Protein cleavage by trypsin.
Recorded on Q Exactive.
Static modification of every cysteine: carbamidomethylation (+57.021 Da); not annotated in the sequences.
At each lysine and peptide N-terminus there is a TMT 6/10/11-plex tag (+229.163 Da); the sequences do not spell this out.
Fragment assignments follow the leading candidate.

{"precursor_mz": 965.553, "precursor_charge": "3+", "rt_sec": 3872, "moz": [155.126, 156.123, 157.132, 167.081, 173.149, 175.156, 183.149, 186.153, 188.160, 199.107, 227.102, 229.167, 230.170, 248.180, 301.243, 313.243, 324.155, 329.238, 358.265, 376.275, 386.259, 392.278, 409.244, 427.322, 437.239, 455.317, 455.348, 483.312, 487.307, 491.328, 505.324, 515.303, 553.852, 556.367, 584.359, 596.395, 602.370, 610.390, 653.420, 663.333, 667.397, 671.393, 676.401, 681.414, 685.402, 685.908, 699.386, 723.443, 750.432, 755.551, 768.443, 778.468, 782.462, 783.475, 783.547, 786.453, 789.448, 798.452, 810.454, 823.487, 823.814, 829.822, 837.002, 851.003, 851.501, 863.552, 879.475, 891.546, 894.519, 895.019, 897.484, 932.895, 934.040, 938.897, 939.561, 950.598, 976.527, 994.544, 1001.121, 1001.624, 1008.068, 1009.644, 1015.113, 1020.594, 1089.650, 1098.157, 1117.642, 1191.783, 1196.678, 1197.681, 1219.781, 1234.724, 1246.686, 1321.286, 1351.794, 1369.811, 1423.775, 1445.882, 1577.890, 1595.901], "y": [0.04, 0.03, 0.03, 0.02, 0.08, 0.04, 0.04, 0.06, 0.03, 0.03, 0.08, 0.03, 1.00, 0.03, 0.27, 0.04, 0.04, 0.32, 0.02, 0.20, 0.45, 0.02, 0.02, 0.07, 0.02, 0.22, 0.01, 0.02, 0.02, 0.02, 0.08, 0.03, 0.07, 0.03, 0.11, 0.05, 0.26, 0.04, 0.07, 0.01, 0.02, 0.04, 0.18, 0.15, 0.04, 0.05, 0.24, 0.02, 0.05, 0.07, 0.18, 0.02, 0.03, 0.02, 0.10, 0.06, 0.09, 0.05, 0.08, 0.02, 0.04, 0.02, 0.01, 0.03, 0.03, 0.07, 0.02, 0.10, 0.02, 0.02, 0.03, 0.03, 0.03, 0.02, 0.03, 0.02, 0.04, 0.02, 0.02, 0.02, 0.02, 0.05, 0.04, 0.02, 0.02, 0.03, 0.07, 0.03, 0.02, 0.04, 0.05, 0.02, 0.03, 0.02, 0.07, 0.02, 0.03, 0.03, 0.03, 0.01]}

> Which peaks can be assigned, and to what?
{"230.17": "cleaved tag", "301.24": "a1", "324.16": "internal-PEP", "329.24": "b1", "358.27": "y1-H2O", "376.28": "y1", "392.28": "b3²⁺", "437.24": "internal-PEPI", "487.31": "y2-H2O", "553.85": "b6²⁺", "584.36": "y3-H2O", "602.37": "y3", "610.39": "b7²⁺", "663.33": "internal-PEPIPE", "671.39": "y4-H3PO4", "676.40": "y8-H3PO4²⁺", "681.41": "internal-PKPE", "723.44": "b9²⁺", "755.55": "a3", "768.44": "y5-H3PO4", "778.47": "internal-PKPEP", "783.55": "b3", "789.45": "y10-H3PO4²⁺", "810.45": "internal-PEPKE", "891.55": "internal-PKPEPI", "894.52": "y12-H3PO4²⁺", "895.02": "y12-H3PO4²⁺ 13C", "897.48": "y6-H3PO4", "932.90": "precursor-H3PO4³⁺", "950.60": "b11²⁺", "1009.64": "b5", "1015.11": "b12²⁺", "1098.16": "b14-H3PO4²⁺", "1191.78": "a7", "1219.78": "b7", "1234.72": "y16-H3PO4²⁺", "1351.79": "y8-H3PO4", "1445.88": "b9", "1577.89": "y10-H3PO4"}

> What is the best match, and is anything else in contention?
VPKPEPIPEPKEPS(ph)PEK (prob. 0.99)